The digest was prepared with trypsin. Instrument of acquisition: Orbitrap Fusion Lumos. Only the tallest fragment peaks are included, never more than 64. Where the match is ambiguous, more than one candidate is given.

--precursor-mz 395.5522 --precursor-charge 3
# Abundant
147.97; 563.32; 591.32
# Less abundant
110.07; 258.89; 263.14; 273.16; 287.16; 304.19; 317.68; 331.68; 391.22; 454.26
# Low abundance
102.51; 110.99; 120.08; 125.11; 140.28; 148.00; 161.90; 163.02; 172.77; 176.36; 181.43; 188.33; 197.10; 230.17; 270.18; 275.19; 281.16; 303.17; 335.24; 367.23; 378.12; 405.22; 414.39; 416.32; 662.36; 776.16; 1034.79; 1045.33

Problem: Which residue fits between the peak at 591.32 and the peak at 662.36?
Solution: Taking the difference yields 71.04, in agreement with alanine (A), residue mass 71.04.

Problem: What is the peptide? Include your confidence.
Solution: (+229.16)-HSHAFLPF - high

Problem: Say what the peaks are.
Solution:
imm H 110.07
imm F 120.08
whole tag 230.17
y2 263.14
b3-H2O 2+ 287.16
b4 2+ 331.68
b1 367.23
b5 2+ 405.22
b2 454.26
a3 563.32
b3 591.32
b4 662.36

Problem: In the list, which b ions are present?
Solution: b1, b2, b3, b4 and b5.

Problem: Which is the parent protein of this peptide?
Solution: Cytochrome P450 4A37 (CYP4A37, A0A8I3P4E2), residues 443 to 450; it is shared, with other genes numbering 11.

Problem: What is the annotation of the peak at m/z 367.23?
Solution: Peak m/z 367.23 -> b1: the first residue (H), charge 1+.

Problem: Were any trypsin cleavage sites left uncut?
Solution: Zero.